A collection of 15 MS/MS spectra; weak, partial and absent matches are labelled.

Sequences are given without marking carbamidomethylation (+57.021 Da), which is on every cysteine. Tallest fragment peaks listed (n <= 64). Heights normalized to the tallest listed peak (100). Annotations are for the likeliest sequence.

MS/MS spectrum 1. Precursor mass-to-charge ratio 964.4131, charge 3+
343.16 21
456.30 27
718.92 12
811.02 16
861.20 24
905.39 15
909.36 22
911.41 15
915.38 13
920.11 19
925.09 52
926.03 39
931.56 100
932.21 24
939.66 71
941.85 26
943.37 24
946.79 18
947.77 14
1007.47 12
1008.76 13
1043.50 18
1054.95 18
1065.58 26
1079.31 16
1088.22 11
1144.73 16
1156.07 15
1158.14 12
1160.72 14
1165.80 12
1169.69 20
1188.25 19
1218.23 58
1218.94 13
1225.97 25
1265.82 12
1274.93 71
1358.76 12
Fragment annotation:
  343.16 y3
  456.30 y4
  718.92 y12 2+
  811.02 y14 2+
  861.20 b8
  925.09 b16 2+
  931.56 p-H3PO4 3+
  1043.50 y9
  1065.58 y18 2+
  1079.31 b19-H2O 2+
  1088.22 b19 2+
  1144.73 b20 2+
  1165.80 y20 2+
  1169.69 b21-H3PO4 2+
  1218.23 b21 2+
  1225.97 b22-H3PO4 2+
  1274.93 b22 2+
Best match: (ac)-MDSDASLVS(ph)SRPSS(ph)PEPDDLFLPAR (prob. 45%); (ac)-MDSDASLVSS(ph)RPSS(ph)PEPDDLFLPAR (prob. 20%); (ac)-MDSDASLVSSRPS(ph)S(ph)PEPDDLFLPAR (prob. 10%); (ac)-MDSDASLVS(ph)SRPS(ph)SPEPDDLFLPAR (prob. 5%)
The peaks do not settle the modification site.

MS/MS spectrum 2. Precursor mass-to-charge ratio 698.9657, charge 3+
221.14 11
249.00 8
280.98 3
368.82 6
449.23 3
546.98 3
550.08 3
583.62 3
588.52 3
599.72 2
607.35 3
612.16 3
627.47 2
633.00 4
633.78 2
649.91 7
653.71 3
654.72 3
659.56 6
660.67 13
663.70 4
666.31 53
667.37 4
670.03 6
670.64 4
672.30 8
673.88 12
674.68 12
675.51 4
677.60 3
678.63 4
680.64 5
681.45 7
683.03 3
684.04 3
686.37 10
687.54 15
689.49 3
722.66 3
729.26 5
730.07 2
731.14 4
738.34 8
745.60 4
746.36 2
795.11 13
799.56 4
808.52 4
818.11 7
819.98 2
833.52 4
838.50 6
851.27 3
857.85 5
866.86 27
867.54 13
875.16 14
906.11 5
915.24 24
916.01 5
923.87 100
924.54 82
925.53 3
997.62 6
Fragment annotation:
  221.14 a2
  249.00 b2
  449.23 y4
  666.31 p-H3PO4 3+
  673.88 y11 2+ or b12-H2O 2+
  738.34 y12 2+
  795.11 y13 2+
  838.50 y14 2+
  866.86 y15 2+
  867.54 b15 2+
  875.16 y16-H3PO4 2+
  915.24 y16-H2O 2+ or y16-NH3 2+
  923.87 y16 2+
Best match: TFNGSIELCRADS(ph)DSSQK (prob. 65%); TFNGSIELCRADSDS(ph)SQK (prob. 20%); TFNGSIELCRADSDSS(ph)QK (prob. 10%)
The peaks do not settle the modification site.

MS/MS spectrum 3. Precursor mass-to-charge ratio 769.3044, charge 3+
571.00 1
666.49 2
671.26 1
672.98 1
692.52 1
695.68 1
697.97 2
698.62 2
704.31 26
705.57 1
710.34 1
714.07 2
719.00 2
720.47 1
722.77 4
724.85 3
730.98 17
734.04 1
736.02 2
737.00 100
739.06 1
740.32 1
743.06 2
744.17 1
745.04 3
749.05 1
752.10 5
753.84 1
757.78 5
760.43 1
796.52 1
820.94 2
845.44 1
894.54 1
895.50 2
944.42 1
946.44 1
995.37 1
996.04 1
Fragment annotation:
  666.49 y6
  697.97 b13-H2O 2+
  722.77 b14-H3PO4 2+
  737.00 p-H3PO4 3+
Best match: SSEDS(ph)GS(ph)RKGSSSEVFSDAAR (prob. 15%); SSEDS(ph)GSRKGSSS(ph)EVFSDAAR (prob. 10%); SSEDS(ph)GSRKGS(ph)SSEVFSDAAR (prob. 10%); SSEDS(ph)GSRKGSS(ph)SEVFSDAAR (prob. 5%)
The peaks do not settle the modification site.

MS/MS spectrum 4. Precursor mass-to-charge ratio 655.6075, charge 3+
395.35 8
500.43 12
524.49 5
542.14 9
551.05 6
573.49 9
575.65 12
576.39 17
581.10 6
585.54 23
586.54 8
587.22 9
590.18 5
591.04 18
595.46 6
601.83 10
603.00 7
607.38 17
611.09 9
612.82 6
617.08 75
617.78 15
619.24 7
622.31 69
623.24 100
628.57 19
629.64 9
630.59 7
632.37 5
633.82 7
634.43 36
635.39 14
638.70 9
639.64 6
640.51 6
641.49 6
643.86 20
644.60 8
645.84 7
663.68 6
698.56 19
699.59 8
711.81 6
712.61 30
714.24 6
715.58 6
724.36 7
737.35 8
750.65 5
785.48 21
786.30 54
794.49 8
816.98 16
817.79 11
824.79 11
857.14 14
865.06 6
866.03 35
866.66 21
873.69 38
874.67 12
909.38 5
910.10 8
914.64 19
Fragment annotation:
  395.35 b3
  500.43 y4
  551.05 b9 2+
  585.54 b10-H3PO4 2+
  591.04 y10 2+
  623.24 p-H3PO4 3+
  633.82 b11-H3PO4 2+
  634.43 b10 2+
  663.68 y12-H3PO4 2+
  698.56 y6
  699.59 y6 13C
  712.61 y12 2+
  785.48 b6
  786.30 y13 2+
  866.03 y14 2+
Best match: M(ox)SCFSRPSMS(ph)PTPLDR (prob. 50%); M(ox)SCFS(ph)RPSMSPTPLDR (prob. 40%); M(ox)SCFSRPS(ph)MSPTPLDR (prob. 5%)
The peaks do not settle the modification site.

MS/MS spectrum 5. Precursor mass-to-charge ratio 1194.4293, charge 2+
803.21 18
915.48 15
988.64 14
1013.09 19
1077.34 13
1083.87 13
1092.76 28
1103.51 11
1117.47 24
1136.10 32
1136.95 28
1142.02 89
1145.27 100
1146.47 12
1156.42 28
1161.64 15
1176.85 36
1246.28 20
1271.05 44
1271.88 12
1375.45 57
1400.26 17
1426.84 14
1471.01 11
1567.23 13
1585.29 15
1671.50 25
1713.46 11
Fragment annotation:
  803.21 b6
  1013.09 y8
  1117.47 b9
  1142.02 y9
  1145.27 p-H3PO4 2+
  1246.28 b10
  1271.05 y10
  1271.88 y10 13C
  1375.45 b11
  1400.26 y11
  1471.01 y12
  1567.23 y13-H2O
  1585.29 y13
  1671.50 b13
  1713.46 y14
Best match: FVEWLQNAEEES(ph)ESEGEES(ph) (prob. 40%); FVEWLQNAEEESES(ph)EGEES(ph) (prob. 35%); FVEWLQNAEEES(ph)ES(ph)EGEES (prob. 15%)
The peaks do not settle the modification site.

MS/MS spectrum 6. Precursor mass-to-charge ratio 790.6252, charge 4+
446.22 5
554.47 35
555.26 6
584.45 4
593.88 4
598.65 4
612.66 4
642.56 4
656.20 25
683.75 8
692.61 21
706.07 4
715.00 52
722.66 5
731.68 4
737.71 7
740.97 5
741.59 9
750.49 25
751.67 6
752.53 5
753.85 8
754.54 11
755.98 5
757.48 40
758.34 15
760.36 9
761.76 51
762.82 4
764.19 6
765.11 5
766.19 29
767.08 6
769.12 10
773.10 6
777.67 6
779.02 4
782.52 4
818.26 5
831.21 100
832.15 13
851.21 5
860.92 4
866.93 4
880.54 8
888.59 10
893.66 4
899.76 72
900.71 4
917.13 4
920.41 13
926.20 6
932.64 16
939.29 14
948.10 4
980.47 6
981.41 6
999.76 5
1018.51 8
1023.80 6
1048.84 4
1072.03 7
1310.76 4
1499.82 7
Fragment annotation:
  446.22 b5-H2O
  554.47 y16 3+
  656.20 y12 2+
  692.61 b14 2+
  715.00 y21 3+
  741.59 b15-H2O 2+
  750.49 b15 2+
  753.85 y14 2+
  766.19 p-H3PO4 4+
  782.52 y15 2+
  831.21 y16 2+
  888.59 y17 2+
  899.76 y26 3+
  920.41 b10-H3PO4
  932.64 y27 3+
  939.29 y18 2+
  1018.51 b10
  1310.76 y12
Best match: YGGSVGSRSS(ph)PPATDPGPVPSSPSQEPPTKR (prob. 65%); YGGSVGSRS(ph)SPPATDPGPVPSSPSQEPPTKR (prob. 10%); YGGS(ph)VGSRSSPPATDPGPVPSSPSQEPPTKR (prob. 10%); YGGSVGS(ph)RSSPPATDPGPVPSSPSQEPPTKR (prob. 10%)
The peaks do not settle the modification site.

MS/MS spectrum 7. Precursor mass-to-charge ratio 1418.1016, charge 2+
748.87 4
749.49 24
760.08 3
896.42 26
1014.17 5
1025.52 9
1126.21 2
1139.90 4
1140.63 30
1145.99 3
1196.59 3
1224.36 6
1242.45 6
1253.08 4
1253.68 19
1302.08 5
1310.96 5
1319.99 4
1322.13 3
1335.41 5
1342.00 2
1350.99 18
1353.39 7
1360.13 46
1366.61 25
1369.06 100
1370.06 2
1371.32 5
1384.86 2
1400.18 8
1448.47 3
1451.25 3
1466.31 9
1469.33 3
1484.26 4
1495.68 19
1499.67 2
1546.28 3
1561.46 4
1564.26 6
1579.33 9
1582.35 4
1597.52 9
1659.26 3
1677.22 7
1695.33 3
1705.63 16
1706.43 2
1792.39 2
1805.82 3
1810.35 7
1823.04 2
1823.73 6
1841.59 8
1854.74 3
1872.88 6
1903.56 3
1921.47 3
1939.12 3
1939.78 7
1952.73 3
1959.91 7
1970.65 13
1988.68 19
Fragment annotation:
  749.49 y7
  896.42 y8
  1025.52 y9
  1140.63 y10
  1145.99 y20-H3PO4 2+
  1196.59 y21-H3PO4 2+
  1242.45 b11-H3PO4
  1253.68 y11
  1366.61 y12
  1369.06 p-H3PO4 2+
  1371.32 b12-H3PO4
  1469.33 b12
  1495.68 y13
  1582.35 b13
  1597.52 b14-H3PO4
  1705.63 y15
  1706.43 y15 13C
  1841.59 b16-H3PO4
  1854.74 y16-H2O
  1872.88 y16
  1939.78 b16
  1959.91 y17
  1988.68 b17-H3PO4
Best match: ESETFS(ph)DSS(ph)PIEIIDEFPTFVSAK (prob. 60%); ESET(ph)FSDSS(ph)PIEIIDEFPTFVSAK (prob. 15%); ESETFSDS(ph)S(ph)PIEIIDEFPTFVSAK (prob. 10%); ES(ph)ETFSDSS(ph)PIEIIDEFPTFVSAK (prob. 5%)
The peaks do not settle the modification site.

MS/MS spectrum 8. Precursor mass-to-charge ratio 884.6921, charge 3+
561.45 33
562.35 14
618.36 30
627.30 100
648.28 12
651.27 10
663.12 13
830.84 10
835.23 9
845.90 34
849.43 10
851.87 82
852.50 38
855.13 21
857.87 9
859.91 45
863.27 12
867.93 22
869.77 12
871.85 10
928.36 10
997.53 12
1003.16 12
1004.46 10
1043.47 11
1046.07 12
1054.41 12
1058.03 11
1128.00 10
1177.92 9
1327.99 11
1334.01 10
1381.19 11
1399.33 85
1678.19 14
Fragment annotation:
  561.45 y5
  562.35 y5 13C
  618.36 y11-H2O 2+
  627.30 y11 2+
  648.28 y6
  651.27 b12-H3PO4 2+
  663.12 y12 2+
  851.87 p-H3PO4 3+
  928.36 b16-H2O 2+
  997.53 y18 2+ or b18-H3PO4 2+
  1003.16 b17 2+
  1043.47 y9
  1054.41 y19 2+
  1128.00 y20 2+
  1399.33 b12
Best match: YAYFNGCSS(ph)PTAPLS(ph)PMSPPGYK (prob. 60%); YAYFNGCS(ph)SPTAPLS(ph)PMSPPGYK (prob. 20%); YAYFNGCSS(ph)PTAPLSPMS(ph)PPGYK (prob. 5%)
The peaks do not settle the modification site.

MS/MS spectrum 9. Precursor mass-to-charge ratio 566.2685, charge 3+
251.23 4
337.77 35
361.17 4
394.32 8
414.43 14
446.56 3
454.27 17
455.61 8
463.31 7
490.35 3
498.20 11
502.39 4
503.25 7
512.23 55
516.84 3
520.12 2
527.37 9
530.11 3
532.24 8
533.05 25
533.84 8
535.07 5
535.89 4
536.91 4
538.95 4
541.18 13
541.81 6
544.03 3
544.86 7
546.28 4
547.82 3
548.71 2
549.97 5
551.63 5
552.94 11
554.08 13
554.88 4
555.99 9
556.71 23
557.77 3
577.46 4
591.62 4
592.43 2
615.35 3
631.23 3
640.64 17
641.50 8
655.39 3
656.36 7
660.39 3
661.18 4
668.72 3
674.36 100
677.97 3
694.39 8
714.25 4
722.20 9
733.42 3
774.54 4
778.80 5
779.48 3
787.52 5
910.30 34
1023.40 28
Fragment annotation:
  337.77 y6 2+
  361.17 y3
  394.32 y7 2+
  455.61 b8 2+
  463.31 b9-H3PO4 2+
  512.23 b9 2+
  655.39 y11 2+
  668.72 b12 2+
  674.36 y6
  722.20 y14-H3PO4 2+
  733.42 b13 2+
  910.30 b8
  1023.40 b9
Best match: RSSGLIS(ph)ELPSEEGR (prob. 40%); RSS(ph)GLISELPSEEGR (prob. 30%); RS(ph)SGLISELPSEEGR (prob. 25%)
The peaks do not settle the modification site.

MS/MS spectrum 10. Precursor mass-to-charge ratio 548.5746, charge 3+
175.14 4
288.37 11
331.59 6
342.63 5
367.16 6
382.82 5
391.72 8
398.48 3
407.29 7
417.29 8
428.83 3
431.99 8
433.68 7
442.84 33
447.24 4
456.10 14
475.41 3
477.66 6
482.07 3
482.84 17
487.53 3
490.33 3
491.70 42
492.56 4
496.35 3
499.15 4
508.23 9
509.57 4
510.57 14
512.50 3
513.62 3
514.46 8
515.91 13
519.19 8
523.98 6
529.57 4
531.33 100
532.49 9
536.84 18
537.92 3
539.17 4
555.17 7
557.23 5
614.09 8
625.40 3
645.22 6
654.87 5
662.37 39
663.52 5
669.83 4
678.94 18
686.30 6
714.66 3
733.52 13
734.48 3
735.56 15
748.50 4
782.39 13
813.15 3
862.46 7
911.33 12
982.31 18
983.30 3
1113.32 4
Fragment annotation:
  175.14 y1
  288.37 y2
  342.63 b6-H3PO4 2+
  367.16 y6 2+
  391.72 b6 2+
  407.29 b7-H3PO4 2+
  417.29 y3
  431.99 y7 2+
  442.84 b8-H3PO4 2+
  456.10 b7 2+
  482.84 b8-H2O 2+
  491.70 b8 2+
  496.35 y8 2+
  508.23 b9-H3PO4 2+
  510.57 y12 3+
  515.91 p-H3PO4 3+
  531.33 y4
  532.49 y4 13C
  557.23 b9 2+
  614.09 b10 2+
  662.37 y5
  663.52 y5 13C
  678.94 b11 2+
  686.30 b12-H3PO4 2+
  733.52 y6
  734.48 y6 13C
  735.56 b12 2+
  782.39 b6
  862.46 y7
  911.33 b7
  982.31 b8
  983.30 b8 13C
Best match: DTRS(ph)IEEAMNEIR (prob. 80%); DT(ph)RSIEEAMNEIR (prob. 20%)
The peaks do not settle the modification site.

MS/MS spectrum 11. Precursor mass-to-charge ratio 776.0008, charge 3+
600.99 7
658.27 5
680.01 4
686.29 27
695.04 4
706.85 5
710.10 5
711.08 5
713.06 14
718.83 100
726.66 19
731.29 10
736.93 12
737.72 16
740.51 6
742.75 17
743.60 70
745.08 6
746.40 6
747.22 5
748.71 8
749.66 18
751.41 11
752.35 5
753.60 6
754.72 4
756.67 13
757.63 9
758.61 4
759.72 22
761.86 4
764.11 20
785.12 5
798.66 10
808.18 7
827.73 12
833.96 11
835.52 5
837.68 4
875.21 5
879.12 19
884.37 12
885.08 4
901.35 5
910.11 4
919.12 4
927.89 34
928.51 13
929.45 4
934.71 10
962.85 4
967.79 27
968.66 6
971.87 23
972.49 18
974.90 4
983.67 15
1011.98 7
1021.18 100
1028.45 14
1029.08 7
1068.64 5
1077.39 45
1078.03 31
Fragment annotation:
  718.83 y19 3+
  731.29 b8
  743.60 p-H3PO4 3+
  798.66 y13 2+
  833.96 y14 2+
  879.12 y16-H3PO4 2+
  927.89 y16 2+ or b18-H3PO4 2+
  1021.18 y18 2+
  1028.45 b11-H3PO4 or y19-H3PO4 2+
  1077.39 y19 2+
Best match: TALGESTAS(ph)LDS(ph)TTRDEGVQK (prob. 35%); TALGESTAS(ph)LDSTT(ph)RDEGVQK (prob. 20%); TALGESTAS(ph)LDST(ph)TRDEGVQK (prob. 15%); TALGESTASLDS(ph)TT(ph)RDEGVQK (prob. 10%)
The peaks do not settle the modification site.

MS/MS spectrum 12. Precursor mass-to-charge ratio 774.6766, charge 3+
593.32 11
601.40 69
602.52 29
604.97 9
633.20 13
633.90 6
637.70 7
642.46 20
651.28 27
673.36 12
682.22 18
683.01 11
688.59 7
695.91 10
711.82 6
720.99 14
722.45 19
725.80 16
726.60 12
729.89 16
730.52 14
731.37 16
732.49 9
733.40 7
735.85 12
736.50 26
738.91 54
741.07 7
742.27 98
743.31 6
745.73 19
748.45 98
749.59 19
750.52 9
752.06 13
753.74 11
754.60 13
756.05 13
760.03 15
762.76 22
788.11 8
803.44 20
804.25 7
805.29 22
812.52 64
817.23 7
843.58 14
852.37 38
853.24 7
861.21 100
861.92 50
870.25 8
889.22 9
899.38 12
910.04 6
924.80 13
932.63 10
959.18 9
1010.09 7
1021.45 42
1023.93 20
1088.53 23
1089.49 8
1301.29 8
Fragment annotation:
  601.40 y5
  642.46 b12-H2O 2+
  651.28 b12 2+
  695.91 y11 2+
  730.52 y6-H2O
  731.37 b13 2+ or y6-NH3
  738.91 b14-H3PO4 2+
  742.27 p-H3PO4 3+
  748.45 y6
  749.59 y6 13C
  788.11 b14 2+
  812.52 b15-H3PO4 2+
  817.23 b8
  843.58 y7-H2O
  852.37 b15-H2O 2+
  861.21 b16-H3PO4 2+ or b15 2+
  910.04 b16 2+
  924.80 y15 2+
  1021.45 y8
  1023.93 b18 2+
  1088.53 b19 2+
Best match: GSCGLSRVDS(ph)TTCLFPVEEK (prob. 75%); GSCGLSRVDST(ph)TCLFPVEEK (prob. 10%); GSCGLS(ph)RVDSTTCLFPVEEK (prob. 10%)
The peaks do not settle the modification site.

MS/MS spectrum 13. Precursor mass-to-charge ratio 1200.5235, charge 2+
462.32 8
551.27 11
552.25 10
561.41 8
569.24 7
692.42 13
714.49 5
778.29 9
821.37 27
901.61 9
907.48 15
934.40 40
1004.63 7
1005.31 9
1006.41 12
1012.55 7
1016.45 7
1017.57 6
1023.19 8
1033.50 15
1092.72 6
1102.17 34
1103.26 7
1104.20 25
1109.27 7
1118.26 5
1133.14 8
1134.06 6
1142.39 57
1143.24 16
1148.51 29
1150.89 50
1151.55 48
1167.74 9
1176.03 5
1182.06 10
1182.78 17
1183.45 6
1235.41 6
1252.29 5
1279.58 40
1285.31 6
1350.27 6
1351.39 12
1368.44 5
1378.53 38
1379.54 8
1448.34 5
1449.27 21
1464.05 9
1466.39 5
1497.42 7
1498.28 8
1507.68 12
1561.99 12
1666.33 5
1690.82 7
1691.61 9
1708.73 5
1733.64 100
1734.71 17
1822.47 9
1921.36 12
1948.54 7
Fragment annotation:
  462.32 y4
  561.41 y5
  569.24 b5-H3PO4
  692.42 y6
  821.37 y7
  934.40 y8
  1005.31 b8-NH3
  1016.45 y9-NH3
  1033.50 y9
  1104.20 b9-NH3
  1148.51 y10
  1151.55 p-H3PO4 2+
  1235.41 b10-NH3
  1252.29 b10
  1279.58 y11
  1350.27 b11-NH3
  1368.44 b12-H3PO4
  1378.53 y12
  1379.54 y12 13C
  1448.34 b12-H2O
  1466.39 b12
  1507.68 y13
  1691.61 b14-NH3
  1708.73 b14
  1733.64 y15
  1734.71 y15 13C
Best match: QQDS(ph)QPEEVMDVLEMVESVK (prob. 99%)

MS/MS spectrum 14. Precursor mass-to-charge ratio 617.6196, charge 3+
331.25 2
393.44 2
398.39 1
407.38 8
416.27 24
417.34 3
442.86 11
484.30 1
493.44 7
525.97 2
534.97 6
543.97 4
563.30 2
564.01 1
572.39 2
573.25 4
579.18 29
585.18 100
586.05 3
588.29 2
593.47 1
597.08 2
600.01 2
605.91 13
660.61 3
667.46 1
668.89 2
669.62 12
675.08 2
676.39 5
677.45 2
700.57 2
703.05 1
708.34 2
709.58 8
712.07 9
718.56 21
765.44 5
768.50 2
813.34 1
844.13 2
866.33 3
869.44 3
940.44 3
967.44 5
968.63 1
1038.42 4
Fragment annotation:
  407.38 b7 2+
  416.27 b4
  417.34 b4 13C
  442.86 b8 2+
  493.44 b9 2+
  543.97 b10 2+
  572.39 b11 2+
  579.18 y11-H2O 2+
  585.18 p-H3PO4 3+
  588.29 y11 2+
  669.62 y13-H3PO4 2+ or y12 2+
  676.39 b6
  712.07 b14-H3PO4 2+
  718.56 y13 2+
  765.44 y7
  768.50 y8-H3PO4
  869.44 y9-H3PO4
  940.44 y10-H3PO4
  1038.42 y10
Best match: GRSDPYHATTGPLS(ph)PSK (prob. 95%)

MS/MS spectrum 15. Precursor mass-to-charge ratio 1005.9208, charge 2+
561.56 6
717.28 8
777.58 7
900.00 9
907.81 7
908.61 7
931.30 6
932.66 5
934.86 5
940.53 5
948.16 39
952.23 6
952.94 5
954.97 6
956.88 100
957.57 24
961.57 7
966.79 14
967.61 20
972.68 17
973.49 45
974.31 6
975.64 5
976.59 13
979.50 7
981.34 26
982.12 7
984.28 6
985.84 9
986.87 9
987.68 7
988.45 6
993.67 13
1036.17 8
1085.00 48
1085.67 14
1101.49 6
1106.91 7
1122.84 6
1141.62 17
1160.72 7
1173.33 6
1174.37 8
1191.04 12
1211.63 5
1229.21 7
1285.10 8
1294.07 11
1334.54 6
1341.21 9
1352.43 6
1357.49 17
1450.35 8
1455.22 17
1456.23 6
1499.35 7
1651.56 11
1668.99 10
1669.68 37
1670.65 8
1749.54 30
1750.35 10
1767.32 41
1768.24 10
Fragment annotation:
  900.00 y15 2+ or y16-H3PO4 2+
  952.23 b8
  956.88 p-H3PO4 2+
  1174.37 y10
  1341.21 y11
  1352.43 b12-H3PO4
  1357.49 y12-H3PO4
  1450.35 b12
  1455.22 y12
  1456.23 y12 13C
  1499.35 b13-H3PO4
  1651.56 y14-H2O
  1669.68 y14 or b15-H3PO4
  1749.54 b15-H2O
  1750.35 b15-H2O 13C
  1767.32 b15
  1768.24 b15 13C
Best match: IVETINS(ph)DS(ph)DSEFGIPK (prob. 60%); IVETINS(ph)DSDS(ph)EFGIPK (prob. 35%)
The peaks do not settle the modification site.

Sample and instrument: The sample material stems from Mus musculus. The digesting enzyme was trypsin. Measurements were performed with LTQ Orbitrap as the instrument. Fragment m/z values are accurate only to about 0.5.